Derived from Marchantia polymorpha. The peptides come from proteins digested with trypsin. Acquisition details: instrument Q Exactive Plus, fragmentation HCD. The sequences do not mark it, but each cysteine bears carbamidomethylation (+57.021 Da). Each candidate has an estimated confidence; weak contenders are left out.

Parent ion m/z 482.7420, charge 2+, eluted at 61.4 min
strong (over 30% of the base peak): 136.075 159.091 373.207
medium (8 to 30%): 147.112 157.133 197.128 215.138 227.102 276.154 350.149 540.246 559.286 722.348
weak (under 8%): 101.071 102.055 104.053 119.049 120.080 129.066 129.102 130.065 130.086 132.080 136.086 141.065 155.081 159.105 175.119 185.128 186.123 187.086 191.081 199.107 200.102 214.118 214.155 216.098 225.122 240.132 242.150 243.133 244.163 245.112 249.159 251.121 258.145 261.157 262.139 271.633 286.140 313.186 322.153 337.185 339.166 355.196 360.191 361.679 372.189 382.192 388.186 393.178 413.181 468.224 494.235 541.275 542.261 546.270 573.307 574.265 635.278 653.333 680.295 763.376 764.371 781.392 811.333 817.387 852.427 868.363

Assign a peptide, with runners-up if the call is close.
ELYWPEK (firm)

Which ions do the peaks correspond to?
102.055 → a1
129.102 → y1-H2O
130.086 → y1-NH3
136.075 → imm Y
147.112 → y1
159.091 → imm W
199.107 → internal PE-CO
215.138 → a2
225.122 → b2-H2O
227.102 → internal PE
243.133 → b2
258.145 → y2-H2O
271.633 → y4-NH3++
276.154 → y2
322.153 → internal YW-CO
350.149 → internal YW
355.196 → y3-H2O
361.679 → y5++
373.207 → y3
388.186 → b3-H2O
413.181 → internal WPE
541.275 → y4-H2O
542.261 → y4-NH3
559.286 → y4
574.265 → b4-H2O
722.348 → y5
Probably mixed in: LAQIFMDK (2+), giving b2 185.128, y2 262.139, b3 313.186, y3 393.178, y4 540.246, y5 653.333, y6 781.392, y7 852.427